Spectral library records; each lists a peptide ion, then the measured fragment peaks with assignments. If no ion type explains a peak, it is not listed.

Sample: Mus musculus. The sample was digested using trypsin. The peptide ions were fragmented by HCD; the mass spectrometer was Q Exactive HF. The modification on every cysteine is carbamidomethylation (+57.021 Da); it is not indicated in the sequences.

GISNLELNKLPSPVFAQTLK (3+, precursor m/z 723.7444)
• 120.081,40 [immonium F]
• 129.102,58 [y1-H2O]
• 130.086,9 [y1-NH3]
• 143.117,80 [a2]
• 147.112,16 [y1]
• 171.112,30 [b2]
• 258.144,9 [b3]
• 260.195,6 [y2]
• 315.166,10 [int(ISN)]
• 344.196,8 [int(PVF)]
• 355.159,8 [b4-NH3]
• 356.228,18 [int(LNK)]
• 357.175,9 [int(NLE)]
• 361.242,8 [y3]
• 372.186,9 [b4]
• 381.212,7 [int(PSPV)]
• 444.210,10 [int(SNLE)]
• 452.266,24 [y8 2+]
• 468.243,9 [b5-NH3]
• 469.311,8 [int(LNKL)]
• 485.270,16 [b5]
• 489.299,9 [y4]
• 543.290,8 [int(PVFAQ)]
• 560.339,19 [y5]
• 581.335,6 [b11-H2O 2+]
• 597.290,8 [b6-NH3]
• 599.318,6 [int(PSPVFA)]
• 614.313,7 [b6]
• 707.406,45 [y6]
• 806.483,14 [y7]
• 903.528,56 [y8]
• 969.534,9 [b9]
• 990.555,18 [y9]
• 1065.592,6 [b10-NH3]
• 1069.599,12 [y10-H2O]
• 1070.586,21 [y10-NH3]
• 1082.619,16 [b10]
• 1087.611,100 [y10]
• 1200.694,14 [y11]
Match probability: 99%

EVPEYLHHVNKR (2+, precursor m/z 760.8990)
• 175.120,93 [y1]
• 201.125,66 [a2]
• 390.166,30 [int(PEY)]
• 516.321,18 [y4]
• 646.843,100 [y10 2+]
• 653.390,59 [y5]
• 790.449,92 [y6]
• 903.525,26 [y7]
• 1292.681,59 [y10]
Match probability: 99%

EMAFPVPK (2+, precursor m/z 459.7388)
• 120.081,100 [immonium F]
• 129.102,26 [y1-H2O]
• 130.086,13 [y1-NH3]
• 147.112,23 [y1]
• 226.154,15 [y2-H2O]
• 233.095,13 [a2]
• 243.079,4 [b2-H2O]
• 244.165,92 [y2]
• 261.090,5 [b2]
• 314.115,5 [b3-H2O]
• 316.164,15 [int(AFP)]
• 344.197,2 [int(FPV)]
• 440.285,19 [y4]
• 587.354,6 [y5]
• 658.388,8 [y6]
Match probability: 98%

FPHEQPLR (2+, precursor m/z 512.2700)
• 120.081,47 [immonium F]
• 158.092,11 [y1-NH3]
• 175.118,59 [y1]
• 183.148,5 [int(PL-CO)]
• 207.123,9 [int(PH-CO)]
• 211.143,3 [int(PL)]
• 217.133,14 [a2]
• 227.118,2 [b2-H2O]
• 235.118,36 [int(PH)]
• 239.112,13 [int(HE-CO)]
• 245.128,10 [b2]
• 249.097,9 [int(HE-H2O)]
• 267.108,29 [int(HE)]
• 271.176,5 [y2-NH3]
• 288.200,2 [y2]
• 339.200,3 [int(QPL)]
• 364.175,14 [b3-H2O]
• 368.230,12 [y3-NH3]
• 382.187,9 [b3]
• 385.254,28 [y3]
• 390.210,98 [y6 2+]
• 438.737,30 [y7 2+]
• 492.217,3 [int(PHEQ)]
• 495.306,11 [y4-H2O]
• 496.289,11 [y4-NH3]
• 503.267,7 [p-H2O 2+]
• 624.347,6 [y5-H2O]
• 642.354,100 [y5]
• 762.380,6 [y6-NH3]
• 779.414,59 [y6]
• 876.466,12 [y7]
Match probability: 99%